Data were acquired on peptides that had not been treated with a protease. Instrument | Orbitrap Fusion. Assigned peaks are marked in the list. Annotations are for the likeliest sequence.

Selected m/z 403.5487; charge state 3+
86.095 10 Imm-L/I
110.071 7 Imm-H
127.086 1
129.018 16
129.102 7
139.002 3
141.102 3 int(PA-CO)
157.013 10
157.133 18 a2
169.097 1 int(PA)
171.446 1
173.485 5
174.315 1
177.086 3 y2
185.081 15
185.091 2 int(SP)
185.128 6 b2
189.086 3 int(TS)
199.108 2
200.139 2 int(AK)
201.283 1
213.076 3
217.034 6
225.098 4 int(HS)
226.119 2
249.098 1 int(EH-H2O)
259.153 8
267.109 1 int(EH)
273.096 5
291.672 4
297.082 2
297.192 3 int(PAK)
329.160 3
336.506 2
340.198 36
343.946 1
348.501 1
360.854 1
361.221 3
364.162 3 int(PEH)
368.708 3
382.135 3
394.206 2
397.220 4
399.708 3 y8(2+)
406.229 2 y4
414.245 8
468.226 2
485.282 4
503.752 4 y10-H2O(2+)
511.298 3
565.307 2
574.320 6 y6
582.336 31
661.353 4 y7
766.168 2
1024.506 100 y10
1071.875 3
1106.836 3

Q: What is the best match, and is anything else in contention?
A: ALPEHSPAKTSA (prob. 99%)

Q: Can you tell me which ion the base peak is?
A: The signal at m/z 1024.506 corresponds to y10, namely the last 10 residues (PEHSPAKTSA), charge 1+.

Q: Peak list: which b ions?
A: b2.